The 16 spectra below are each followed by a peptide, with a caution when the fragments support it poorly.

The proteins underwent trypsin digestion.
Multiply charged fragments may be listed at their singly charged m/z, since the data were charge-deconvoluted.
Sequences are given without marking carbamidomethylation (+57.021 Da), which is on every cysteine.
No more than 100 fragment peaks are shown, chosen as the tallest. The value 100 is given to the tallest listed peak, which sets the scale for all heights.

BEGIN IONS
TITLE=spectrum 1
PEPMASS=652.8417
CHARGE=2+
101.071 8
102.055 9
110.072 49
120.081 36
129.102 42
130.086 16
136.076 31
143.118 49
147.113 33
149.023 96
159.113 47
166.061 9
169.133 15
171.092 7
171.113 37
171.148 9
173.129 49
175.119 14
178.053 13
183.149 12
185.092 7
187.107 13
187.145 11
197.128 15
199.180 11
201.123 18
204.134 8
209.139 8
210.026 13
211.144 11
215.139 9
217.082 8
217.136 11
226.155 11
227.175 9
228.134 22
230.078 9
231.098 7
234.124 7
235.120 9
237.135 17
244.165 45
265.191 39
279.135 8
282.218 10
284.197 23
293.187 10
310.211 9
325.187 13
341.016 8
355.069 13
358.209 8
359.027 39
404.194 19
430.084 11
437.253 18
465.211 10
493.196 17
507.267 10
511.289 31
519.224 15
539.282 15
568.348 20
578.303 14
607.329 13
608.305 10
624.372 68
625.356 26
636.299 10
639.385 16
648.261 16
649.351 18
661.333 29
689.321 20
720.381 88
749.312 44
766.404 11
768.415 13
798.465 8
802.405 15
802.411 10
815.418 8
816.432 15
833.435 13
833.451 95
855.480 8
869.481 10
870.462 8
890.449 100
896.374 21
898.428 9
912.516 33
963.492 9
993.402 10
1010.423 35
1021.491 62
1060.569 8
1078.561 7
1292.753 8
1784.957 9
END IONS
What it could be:
* GIIMGPNNYLGR (0.90)
Mods: none
Molecular formula: C57H93N17O16S
Intensity explained: 16%
Neutral mass: 1303.669 Da
Fragment annotation:
136.076: Imm-Y
143.118: a2
171.113: b2
175.119: y1
284.197: b3
833.435: y7
890.449: y8
1021.491: y9

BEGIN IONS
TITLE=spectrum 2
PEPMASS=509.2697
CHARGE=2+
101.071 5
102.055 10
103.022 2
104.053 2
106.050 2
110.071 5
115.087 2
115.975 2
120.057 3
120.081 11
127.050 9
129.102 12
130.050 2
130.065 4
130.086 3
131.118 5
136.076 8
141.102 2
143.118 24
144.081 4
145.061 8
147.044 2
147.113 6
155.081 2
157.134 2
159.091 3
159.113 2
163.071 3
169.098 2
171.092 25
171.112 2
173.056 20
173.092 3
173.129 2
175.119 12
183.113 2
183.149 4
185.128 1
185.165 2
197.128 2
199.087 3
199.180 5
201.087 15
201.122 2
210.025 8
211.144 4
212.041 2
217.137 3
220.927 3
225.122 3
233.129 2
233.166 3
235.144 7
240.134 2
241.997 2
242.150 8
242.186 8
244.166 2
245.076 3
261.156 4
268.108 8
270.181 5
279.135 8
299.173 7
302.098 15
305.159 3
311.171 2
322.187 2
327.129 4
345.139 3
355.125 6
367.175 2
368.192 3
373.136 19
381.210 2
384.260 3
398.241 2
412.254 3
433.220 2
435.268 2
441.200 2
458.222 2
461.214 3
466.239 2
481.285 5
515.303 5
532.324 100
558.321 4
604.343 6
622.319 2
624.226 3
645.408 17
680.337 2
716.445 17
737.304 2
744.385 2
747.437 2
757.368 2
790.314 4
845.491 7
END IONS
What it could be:
* GDEAIPLFR (0.99)
Mods: none
Molecular formula: C46H72N12O14
Intensity explained: 48%
Neutral mass: 1016.525 Da
Fragment annotation:
102.055: Imm-E
120.081: Imm-F
145.061: a2
157.134: internal-AI-CO
173.056: b2
173.092: internal-EA-CO
175.119: y1
183.149: internal-IP-CO
185.128: internal-AI
201.087: internal-EA
211.144: internal-IP
245.076: internal-DE
302.098: b3
305.159: y2-NH3
322.187: y2
345.139: a4
355.125: b4-H2O
373.136: b4
435.268: y3
515.303: y4-NH3
532.324: y4
645.408: y5
716.445: y6
845.491: y7

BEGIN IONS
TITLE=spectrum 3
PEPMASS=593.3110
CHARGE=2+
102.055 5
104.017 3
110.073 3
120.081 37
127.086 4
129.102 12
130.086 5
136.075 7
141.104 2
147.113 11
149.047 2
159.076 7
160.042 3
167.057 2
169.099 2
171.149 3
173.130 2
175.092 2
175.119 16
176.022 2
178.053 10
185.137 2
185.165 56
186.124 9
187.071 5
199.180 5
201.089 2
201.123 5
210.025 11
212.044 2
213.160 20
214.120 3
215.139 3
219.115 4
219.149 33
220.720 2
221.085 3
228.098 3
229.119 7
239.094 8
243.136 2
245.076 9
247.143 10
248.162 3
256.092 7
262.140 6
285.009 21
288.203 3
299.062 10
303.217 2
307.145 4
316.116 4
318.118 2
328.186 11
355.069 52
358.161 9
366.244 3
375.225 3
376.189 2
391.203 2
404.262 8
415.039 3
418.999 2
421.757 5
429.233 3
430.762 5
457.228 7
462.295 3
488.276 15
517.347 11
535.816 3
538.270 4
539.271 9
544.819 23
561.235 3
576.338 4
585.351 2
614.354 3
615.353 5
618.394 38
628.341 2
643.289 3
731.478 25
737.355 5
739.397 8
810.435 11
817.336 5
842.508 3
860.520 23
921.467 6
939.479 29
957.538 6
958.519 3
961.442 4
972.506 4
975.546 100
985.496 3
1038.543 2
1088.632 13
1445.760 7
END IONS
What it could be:
* FVEAYNTLTK (0.99)
Mods: none
Molecular formula: C55H84N12O17
Intensity explained: 21%
Neutral mass: 1184.607 Da
Fragment annotation:
102.055: Imm-E
120.081: Imm-F
129.102: y1-H2O
130.086: y1-NH3
136.075: Imm-Y
147.113: y1
219.149: a2
247.143: b2
248.162: y2
376.189: b3
462.295: y4
576.338: y5
739.397: y6
810.435: y7
921.467: y8-H2O
939.479: y8
1038.543: y9

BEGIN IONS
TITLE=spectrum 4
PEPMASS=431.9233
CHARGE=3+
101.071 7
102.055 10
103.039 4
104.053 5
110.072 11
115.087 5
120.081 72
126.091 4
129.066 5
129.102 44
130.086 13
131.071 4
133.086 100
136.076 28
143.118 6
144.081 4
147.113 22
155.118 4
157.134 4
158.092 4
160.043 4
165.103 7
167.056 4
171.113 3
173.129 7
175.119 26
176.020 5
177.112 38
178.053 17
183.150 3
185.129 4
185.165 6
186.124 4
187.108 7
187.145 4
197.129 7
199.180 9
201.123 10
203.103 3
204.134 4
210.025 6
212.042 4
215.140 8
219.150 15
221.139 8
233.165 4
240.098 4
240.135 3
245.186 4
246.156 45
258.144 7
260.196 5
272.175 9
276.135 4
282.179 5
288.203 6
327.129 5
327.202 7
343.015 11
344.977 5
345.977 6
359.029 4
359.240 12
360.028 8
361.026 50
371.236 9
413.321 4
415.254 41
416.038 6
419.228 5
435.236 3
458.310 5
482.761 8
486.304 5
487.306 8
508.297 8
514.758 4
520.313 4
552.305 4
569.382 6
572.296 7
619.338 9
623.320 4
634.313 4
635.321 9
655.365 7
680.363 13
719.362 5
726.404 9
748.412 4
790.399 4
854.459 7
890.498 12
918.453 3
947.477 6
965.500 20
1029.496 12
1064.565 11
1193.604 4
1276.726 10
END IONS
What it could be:
* KFKPLGAYLEK (0.90)
Mods: none
Molecular formula: C63H100N14O15
Intensity explained: 22%
Neutral mass: 1292.748 Da
Fragment annotation:
102.055: Imm-E
120.081: Imm-F
129.102: y1-H2O
130.086: y1-NH3
136.076: Imm-Y
147.113: y1
258.144: y2-H2O
371.236: y3-H2O
552.305: y4
680.363: y6
890.498: y8

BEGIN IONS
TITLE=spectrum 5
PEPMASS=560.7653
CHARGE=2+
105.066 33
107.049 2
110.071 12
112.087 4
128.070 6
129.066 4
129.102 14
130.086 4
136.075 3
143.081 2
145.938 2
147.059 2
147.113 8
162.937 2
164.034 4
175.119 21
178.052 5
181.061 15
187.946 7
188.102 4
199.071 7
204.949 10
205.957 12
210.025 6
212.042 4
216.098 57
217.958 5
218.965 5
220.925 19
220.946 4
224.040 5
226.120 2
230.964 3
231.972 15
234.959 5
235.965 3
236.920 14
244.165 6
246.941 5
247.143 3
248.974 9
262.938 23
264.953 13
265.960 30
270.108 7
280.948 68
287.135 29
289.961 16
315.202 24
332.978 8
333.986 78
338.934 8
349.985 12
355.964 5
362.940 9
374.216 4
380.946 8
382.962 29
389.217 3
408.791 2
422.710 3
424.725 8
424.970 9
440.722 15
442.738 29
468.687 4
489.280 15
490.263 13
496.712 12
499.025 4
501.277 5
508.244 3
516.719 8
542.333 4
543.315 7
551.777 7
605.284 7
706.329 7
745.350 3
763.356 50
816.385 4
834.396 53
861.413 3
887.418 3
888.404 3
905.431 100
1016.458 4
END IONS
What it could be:
* SQAAGTDTVDR (0.99)
Mods: none
Molecular formula: C43H73N15O20
Intensity explained: 34%
Neutral mass: 1119.516 Da
Fragment annotation:
112.087: Imm-R-NH3
175.119: y1
188.102: a2
199.071: b2-NH3
216.098: b2
270.108: b3-NH3
287.135: b3
389.217: y3
490.263: y4
508.244: y10-H2O 2+
605.284: y5
706.329: y6
745.350: y7-H2O
763.356: y7
816.385: y8-H2O
834.396: y8
887.418: y9-H2O
888.404: y9-NH3
905.431: y9
1016.458: y10-NH3

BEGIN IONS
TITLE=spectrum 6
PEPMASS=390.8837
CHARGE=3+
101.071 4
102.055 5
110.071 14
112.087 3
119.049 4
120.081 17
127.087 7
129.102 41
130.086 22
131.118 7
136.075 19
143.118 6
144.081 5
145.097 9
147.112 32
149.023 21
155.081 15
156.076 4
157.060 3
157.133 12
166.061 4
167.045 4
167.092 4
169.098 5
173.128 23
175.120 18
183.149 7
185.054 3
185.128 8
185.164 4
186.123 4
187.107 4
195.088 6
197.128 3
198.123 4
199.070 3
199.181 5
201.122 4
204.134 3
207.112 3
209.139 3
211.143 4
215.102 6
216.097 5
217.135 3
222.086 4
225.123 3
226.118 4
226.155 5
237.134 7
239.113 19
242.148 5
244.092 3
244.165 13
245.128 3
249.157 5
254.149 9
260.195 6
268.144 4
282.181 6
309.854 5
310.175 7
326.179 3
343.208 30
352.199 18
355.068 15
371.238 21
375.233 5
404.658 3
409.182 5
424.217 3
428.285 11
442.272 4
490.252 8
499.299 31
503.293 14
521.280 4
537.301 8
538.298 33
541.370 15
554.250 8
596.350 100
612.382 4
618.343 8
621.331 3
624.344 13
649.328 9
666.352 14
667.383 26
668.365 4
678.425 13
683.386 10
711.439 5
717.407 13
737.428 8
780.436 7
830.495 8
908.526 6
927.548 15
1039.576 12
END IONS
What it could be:
* NEPLVKDVEK (0.90)
Mods: none
Molecular formula: C51H87N13O18
Intensity explained: 16%
Neutral mass: 1169.629 Da
Fragment annotation:
102.055: Imm-E
129.102: y1-H2O
130.086: y1-NH3
147.112: y1
216.097: a2
244.092: b2
309.854: y8 3+
490.252: y4
618.343: y5
717.407: y6
830.495: y7
927.548: y8

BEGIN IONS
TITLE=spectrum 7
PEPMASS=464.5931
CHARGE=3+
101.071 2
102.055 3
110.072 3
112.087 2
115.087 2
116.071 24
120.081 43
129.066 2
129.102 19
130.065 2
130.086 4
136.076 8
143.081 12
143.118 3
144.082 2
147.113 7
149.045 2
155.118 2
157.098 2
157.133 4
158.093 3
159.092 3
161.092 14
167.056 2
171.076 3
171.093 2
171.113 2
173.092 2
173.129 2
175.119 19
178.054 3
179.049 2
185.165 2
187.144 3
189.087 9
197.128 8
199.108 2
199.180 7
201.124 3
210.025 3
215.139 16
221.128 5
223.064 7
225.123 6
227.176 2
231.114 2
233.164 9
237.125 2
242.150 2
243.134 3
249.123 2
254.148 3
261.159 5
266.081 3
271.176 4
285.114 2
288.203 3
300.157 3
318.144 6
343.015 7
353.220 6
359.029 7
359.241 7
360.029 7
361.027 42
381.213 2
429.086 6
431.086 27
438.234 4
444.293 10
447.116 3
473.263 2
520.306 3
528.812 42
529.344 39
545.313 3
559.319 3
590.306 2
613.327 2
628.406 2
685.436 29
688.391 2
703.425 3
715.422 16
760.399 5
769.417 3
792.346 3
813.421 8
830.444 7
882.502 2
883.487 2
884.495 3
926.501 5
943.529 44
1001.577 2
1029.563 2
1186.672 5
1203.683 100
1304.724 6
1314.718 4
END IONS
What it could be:
* STFLIDRDGVLR (0.99)
Mods: none
Molecular formula: C61H102N18O19
Intensity explained: 50%
Neutral mass: 1390.757 Da
Fragment annotation:
112.087: Imm-R-NH3
120.081: Imm-F
129.102: internal-GV-CO
157.098: internal-GV
158.093: y1-NH3
161.092: a2
171.076: b2-H2O
175.119: y1
189.087: b2
199.180: internal-LI-CO
221.128: internal-TF-CO
227.176: internal-LI
231.114: internal-TF-H2O
233.164: internal-FL-CO
249.123: internal-TF
261.159: internal-FL
271.176: y2-NH3
288.203: y2
318.144: b3-H2O
444.293: y4
528.812: y9 2+
559.319: y5
715.422: y6
813.421: y7-NH3
830.444: y7
926.501: y8-NH3
943.529: y8
1203.683: y10
1304.724: y11

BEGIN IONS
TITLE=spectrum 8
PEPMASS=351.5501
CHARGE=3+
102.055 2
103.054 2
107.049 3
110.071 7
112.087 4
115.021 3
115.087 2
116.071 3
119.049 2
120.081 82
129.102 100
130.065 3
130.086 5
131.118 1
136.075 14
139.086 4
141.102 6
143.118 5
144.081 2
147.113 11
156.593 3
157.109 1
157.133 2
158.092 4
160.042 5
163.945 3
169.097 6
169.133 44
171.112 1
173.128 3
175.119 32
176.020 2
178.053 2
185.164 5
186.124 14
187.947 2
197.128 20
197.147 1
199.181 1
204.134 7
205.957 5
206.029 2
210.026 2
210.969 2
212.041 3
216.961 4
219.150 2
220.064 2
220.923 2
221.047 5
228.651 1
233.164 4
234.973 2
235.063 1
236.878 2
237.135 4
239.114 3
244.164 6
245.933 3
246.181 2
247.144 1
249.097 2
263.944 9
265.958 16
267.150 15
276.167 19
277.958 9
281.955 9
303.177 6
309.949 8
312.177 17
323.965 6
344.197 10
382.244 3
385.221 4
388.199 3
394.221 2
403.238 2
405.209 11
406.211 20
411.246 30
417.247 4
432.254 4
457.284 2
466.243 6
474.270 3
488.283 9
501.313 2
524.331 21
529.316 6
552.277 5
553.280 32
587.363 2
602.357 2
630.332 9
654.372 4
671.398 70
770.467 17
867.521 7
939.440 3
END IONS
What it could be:
* GKPVFIVHR (0.99)
Mods: none
Molecular formula: C50H81N15O10
Intensity explained: 39%
Neutral mass: 1051.628 Da
Fragment annotation:
110.071: Imm-H
112.087: Imm-R-NH3
120.081: Imm-F
156.593: y2 2+
157.109: y1-H2O
158.092: y1-NH3
169.097: b2-NH3
175.119: y1
186.124: b2
312.177: y2
344.197: internal-PVF
382.244: b4
394.221: y3-NH3
411.246: y3
457.284: internal-PVFI
524.331: y4
529.316: b5
654.372: y5-NH3
671.398: y5
770.467: y6
867.521: y7

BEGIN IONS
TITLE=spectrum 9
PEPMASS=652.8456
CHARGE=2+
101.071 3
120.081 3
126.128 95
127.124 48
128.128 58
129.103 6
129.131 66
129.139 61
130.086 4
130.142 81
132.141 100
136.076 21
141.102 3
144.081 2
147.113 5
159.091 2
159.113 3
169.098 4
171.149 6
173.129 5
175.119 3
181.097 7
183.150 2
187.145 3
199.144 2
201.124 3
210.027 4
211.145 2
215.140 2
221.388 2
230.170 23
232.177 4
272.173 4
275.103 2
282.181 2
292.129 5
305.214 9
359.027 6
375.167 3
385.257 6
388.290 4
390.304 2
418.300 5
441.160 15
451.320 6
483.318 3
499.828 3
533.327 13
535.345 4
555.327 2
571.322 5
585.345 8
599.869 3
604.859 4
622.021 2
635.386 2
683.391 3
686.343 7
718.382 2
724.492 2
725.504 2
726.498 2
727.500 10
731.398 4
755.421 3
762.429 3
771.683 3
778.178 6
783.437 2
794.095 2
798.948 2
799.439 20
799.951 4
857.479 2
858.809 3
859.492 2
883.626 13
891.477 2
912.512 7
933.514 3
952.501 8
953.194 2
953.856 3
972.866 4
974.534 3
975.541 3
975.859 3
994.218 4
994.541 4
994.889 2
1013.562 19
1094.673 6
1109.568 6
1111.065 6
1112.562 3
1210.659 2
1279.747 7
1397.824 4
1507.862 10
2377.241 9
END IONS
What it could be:
* YQTLLDADIPR (0.90)
Mods: none
Molecular formula: C58H93N15O19
Intensity explained: 11%
Neutral mass: 1303.677 Da
Fragment annotation:
101.071: Imm-Q
136.076: Imm-Y
175.119: y1
272.173: y2
275.103: b2-NH3
292.129: b2
375.167: b3-H2O
385.257: y3
571.322: y5
686.343: y6
799.439: y7
912.512: y8
1013.562: y9
1112.562: b10-H2O

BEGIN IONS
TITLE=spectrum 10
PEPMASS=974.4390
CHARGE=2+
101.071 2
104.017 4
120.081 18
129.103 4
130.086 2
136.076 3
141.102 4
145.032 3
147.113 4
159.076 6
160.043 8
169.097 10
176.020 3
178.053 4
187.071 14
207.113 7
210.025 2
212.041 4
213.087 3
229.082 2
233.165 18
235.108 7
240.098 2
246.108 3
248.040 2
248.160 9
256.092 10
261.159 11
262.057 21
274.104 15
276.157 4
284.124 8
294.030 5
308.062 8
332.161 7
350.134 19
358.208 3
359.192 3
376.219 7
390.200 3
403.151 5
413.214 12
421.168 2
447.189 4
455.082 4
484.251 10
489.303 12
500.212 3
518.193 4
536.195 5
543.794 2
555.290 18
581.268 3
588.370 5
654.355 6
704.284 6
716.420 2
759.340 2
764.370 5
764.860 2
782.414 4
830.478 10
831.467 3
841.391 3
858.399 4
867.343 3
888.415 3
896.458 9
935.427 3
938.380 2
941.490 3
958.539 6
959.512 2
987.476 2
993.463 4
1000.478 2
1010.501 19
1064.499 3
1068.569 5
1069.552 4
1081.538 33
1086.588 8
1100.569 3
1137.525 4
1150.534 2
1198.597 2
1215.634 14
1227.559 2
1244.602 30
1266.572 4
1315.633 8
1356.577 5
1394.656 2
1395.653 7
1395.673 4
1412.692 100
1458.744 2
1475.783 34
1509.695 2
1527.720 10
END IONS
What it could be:
* DASFDPAYANNQVAAHEK (0.90)
Mods: none
Molecular formula: C84H122N24O30
Intensity explained: 59%
Neutral mass: 1946.863 Da
Fragment annotation:
101.071: Imm-Q
120.081: Imm-F
129.103: y1-H2O
130.086: y1-NH3
136.076: Imm-Y
141.102: internal-PA-CO
147.113: y1
159.076: a2
169.097: internal-PA
187.071: b2
207.113: internal-SF-CO
213.087: internal-DP
235.108: internal-SF
246.108: a3
256.092: b3-H2O
274.104: b3
276.157: y2
284.124: internal-DPA
332.161: internal-PAY
350.134: internal-SFD
413.214: y3
421.168: b4
447.189: internal-SFDP
484.251: y4
518.193: b5-H2O
536.195: b5
555.290: y5
654.355: y6
704.284: b7
764.370: y14 2+
782.414: y7
867.343: b8
896.458: y8
938.380: b9
1010.501: y9
1081.538: y10
1244.602: y11
1315.633: y12
1395.673: y13-NH3
1412.692: y13
1509.695: y14-H2O
1527.720: y14

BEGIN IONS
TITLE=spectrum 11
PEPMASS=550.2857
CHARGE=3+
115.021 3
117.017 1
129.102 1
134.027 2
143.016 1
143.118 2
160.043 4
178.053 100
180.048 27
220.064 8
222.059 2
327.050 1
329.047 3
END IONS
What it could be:
* GLSVASHDDATLAHVR (0.60)
* anything else (0.40)
Neutral mass: 1647.835 Da
Fragment annotation:
143.118: a2

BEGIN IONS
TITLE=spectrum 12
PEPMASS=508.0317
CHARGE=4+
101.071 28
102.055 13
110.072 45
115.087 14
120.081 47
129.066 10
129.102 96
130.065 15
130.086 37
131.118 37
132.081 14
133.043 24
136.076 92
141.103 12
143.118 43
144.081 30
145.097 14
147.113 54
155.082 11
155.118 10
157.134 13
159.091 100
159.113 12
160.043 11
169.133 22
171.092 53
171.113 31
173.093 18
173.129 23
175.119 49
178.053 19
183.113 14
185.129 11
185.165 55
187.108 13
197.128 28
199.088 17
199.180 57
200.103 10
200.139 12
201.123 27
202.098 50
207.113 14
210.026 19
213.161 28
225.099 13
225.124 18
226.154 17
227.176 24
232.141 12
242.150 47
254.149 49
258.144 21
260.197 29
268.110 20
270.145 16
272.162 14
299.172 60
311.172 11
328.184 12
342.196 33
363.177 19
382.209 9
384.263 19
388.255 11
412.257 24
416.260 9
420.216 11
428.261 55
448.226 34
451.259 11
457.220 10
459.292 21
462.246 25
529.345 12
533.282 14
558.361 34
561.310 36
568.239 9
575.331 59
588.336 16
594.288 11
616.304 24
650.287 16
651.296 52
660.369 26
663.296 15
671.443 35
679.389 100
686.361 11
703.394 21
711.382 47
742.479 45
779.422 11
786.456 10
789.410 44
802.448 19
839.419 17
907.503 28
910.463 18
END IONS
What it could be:
* LLSHPYPVIVACPGHAVAK (0.99)
Mods: only the fixed ones
Molecular formula: C94H149N25O23S
Intensity explained: 30%
Neutral mass: 2028.098 Da
Fragment annotation:
110.072: Imm-H
129.102: y1-H2O
130.086: y1-NH3
133.043: Imm-C(cam)
136.076: Imm-Y
147.113: y1
159.113: y3 2+
199.180: a2
200.139: y2-H2O
201.123: y2-NH3
227.176: b2
242.150: internal-AVA
363.177: internal-PGHA
388.255: y4
420.216: y8 2+
462.246: internal-PGHAV
533.282: internal-PGHAVA
679.389: y7
711.382: b6
839.419: y8
907.503: b8
910.463: y9

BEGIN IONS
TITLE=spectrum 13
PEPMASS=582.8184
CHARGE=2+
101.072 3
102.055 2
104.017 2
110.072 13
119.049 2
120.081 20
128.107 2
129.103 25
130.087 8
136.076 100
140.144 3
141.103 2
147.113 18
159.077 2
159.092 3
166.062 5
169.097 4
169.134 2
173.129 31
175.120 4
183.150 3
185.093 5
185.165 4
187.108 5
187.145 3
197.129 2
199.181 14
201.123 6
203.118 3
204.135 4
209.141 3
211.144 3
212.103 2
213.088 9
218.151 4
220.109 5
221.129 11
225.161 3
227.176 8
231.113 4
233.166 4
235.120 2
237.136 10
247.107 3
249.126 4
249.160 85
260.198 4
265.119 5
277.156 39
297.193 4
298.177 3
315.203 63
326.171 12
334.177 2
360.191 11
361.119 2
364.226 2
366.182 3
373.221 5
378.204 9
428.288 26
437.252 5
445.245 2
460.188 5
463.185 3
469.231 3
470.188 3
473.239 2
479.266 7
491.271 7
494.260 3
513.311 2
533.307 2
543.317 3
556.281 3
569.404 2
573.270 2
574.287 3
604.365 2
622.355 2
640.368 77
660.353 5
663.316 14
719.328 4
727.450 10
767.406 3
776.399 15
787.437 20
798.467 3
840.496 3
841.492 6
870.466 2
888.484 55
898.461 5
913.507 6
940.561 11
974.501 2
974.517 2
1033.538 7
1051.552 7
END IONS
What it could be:
* LYTFPDLPAK (0.99)
Mods: none
Molecular formula: C57H85N11O15
Intensity explained: 68%
Neutral mass: 1163.622 Da
Fragment annotation:
120.081: Imm-F
129.103: y1-H2O
130.087: y1-NH3
136.076: Imm-Y
141.103: internal-PA-CO
147.113: y1
169.097: internal-PA
183.150: internal-LP-CO
185.093: internal-PD-CO
201.123: y2-NH3
211.144: internal-LP
213.088: internal-PD
218.151: y2
221.129: internal-TF-CO
231.113: internal-TF-H2O
247.107: internal-YT-H2O
249.126: internal-TF
249.160: a2
265.119: internal-YT
277.156: b2
297.193: y3-H2O
298.177: y3-NH3
315.203: y3
326.171: internal-PDL
360.191: b3-H2O
378.204: b3
428.288: y4
473.239: internal-FPDL
494.260: internal-PDLPA
543.317: y5
622.355: y6-H2O
640.368: y6
787.437: y7
888.484: y8
1033.538: y9-H2O
1051.552: y9

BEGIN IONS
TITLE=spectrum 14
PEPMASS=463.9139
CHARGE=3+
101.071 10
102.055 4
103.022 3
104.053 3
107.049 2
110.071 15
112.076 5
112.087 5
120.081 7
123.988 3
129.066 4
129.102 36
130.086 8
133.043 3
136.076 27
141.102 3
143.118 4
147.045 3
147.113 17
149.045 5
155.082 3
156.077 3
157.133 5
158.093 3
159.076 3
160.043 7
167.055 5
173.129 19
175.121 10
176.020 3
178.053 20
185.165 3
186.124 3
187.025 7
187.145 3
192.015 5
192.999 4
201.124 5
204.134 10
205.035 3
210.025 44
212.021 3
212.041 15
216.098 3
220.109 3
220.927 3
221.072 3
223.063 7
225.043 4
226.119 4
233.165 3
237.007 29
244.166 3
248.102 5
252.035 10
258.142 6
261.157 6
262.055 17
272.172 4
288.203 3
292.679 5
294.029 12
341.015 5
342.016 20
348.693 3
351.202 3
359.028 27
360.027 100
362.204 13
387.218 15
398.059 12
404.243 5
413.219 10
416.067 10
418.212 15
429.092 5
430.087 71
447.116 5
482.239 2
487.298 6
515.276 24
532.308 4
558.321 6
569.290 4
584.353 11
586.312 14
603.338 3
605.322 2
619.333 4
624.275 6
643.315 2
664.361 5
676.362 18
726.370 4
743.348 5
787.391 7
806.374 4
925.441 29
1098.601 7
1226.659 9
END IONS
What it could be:
* RVMQAQGSGLTNK (0.90)
Mods: none
Molecular formula: C56H100N20O19S
Intensity explained: 20%
Neutral mass: 1388.720 Da
Fragment annotation:
101.071: Imm-Q
104.053: Imm-M
112.087: Imm-R-NH3
129.102: y1-H2O
130.086: y1-NH3
147.113: y1
258.142: b4 2+
261.157: y2
362.204: y3
387.218: b3
515.276: b4
532.308: y5
558.321: a5
569.290: b5-NH3
586.312: b5
676.362: y7
787.391: y8-NH3

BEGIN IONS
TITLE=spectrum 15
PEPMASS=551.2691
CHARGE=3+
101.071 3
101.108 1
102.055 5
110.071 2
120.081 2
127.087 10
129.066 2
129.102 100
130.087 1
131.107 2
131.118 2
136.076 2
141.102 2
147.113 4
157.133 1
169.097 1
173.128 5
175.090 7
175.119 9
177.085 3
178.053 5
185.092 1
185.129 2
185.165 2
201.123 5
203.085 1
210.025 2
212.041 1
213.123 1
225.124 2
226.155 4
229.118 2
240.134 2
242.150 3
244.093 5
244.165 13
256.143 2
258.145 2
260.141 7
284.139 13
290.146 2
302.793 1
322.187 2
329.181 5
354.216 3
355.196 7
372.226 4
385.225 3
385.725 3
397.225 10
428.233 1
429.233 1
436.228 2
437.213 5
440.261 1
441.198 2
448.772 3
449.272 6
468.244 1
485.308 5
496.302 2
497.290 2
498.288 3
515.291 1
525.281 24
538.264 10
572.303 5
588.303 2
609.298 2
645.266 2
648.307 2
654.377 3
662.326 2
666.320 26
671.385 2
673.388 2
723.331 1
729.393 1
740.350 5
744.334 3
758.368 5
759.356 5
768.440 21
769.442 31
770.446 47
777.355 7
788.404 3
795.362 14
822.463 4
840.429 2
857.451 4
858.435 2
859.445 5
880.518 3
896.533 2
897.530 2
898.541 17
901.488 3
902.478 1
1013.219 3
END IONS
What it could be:
* EKVEASNVEGATFDR (0.99)
Mods: none
Molecular formula: C69H110N20O27
Intensity explained: 17%
Neutral mass: 1650.785 Da
Fragment annotation:
101.108: Imm-K
102.055: a1
120.081: Imm-F
175.119: y1
240.134: b2-H2O
258.145: b2
290.146: y2
437.213: y3
468.244: b4-H2O
538.264: y4
609.298: y5
666.320: y6
740.350: b7-H2O
758.368: b7
777.355: y7-H2O
795.362: y7

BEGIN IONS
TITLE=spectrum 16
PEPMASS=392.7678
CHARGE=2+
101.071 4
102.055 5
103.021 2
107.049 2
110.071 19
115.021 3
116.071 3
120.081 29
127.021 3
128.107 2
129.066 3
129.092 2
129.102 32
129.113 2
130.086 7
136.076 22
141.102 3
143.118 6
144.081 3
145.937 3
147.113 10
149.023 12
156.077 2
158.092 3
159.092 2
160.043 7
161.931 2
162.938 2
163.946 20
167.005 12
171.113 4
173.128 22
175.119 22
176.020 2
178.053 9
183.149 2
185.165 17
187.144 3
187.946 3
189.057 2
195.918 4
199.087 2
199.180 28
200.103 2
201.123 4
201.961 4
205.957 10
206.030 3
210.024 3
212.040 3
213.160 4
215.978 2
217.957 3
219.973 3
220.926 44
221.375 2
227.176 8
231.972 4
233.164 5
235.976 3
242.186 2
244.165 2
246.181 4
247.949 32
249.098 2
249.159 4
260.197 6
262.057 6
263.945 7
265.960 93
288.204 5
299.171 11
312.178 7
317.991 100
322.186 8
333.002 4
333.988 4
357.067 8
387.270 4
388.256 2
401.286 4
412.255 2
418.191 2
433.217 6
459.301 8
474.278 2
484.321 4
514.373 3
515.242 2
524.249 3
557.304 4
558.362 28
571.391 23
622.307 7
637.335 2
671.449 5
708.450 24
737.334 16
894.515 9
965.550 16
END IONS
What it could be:
* LLVAQLK (0.85)
* anything else (0.15)
Mods: none
Molecular formula: C37H69N9O9
Intensity explained: 14%
Neutral mass: 783.521 Da
Fragment annotation:
101.071: Imm-Q
129.102: y1-H2O
130.086: y1-NH3
147.113: y1
199.180: a2
227.176: b2
242.186: y2-H2O
260.197: y2
388.256: y3
558.362: y5
671.449: y6